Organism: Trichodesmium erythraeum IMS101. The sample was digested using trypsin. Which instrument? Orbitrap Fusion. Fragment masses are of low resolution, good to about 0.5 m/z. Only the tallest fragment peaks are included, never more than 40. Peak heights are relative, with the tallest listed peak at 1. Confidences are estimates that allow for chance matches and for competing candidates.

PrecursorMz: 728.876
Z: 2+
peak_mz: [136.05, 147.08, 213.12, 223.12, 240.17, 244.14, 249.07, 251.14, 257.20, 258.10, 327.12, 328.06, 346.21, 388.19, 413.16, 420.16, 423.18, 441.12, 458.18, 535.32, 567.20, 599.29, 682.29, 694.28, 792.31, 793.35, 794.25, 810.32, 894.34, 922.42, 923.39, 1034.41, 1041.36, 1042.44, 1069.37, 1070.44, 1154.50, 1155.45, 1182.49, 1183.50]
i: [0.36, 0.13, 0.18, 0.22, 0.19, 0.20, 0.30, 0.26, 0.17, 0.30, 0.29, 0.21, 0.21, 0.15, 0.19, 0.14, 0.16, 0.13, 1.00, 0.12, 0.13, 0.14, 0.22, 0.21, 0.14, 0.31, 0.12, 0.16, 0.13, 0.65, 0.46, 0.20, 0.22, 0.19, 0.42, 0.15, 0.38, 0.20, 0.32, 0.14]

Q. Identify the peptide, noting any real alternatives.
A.
1) RGSEYTVEFLQK (confident)

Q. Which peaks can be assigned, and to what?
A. 136.05: Y immonium, 147.08: y1, 257.20: y2-H2O, 258.10: y2-NH3, 388.19: y3, 413.16: b4-NH3, 535.32: y4, 694.28: b6, 793.35: b7, 794.25: b7 isotope, 922.42: b8, 923.39: b8 isotope, 1069.37: b9, 1070.44: b9 isotope, 1182.49: b10, 1183.50: b10 isotope

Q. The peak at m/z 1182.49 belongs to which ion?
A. What appears at m/z 1182.49 is b10, namely the first 10 residues (RGSEYTVEFL), charge 1+.

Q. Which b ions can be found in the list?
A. b6, b7, b8, b9 and b10.

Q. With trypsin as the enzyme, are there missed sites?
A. 1 missed, following R1.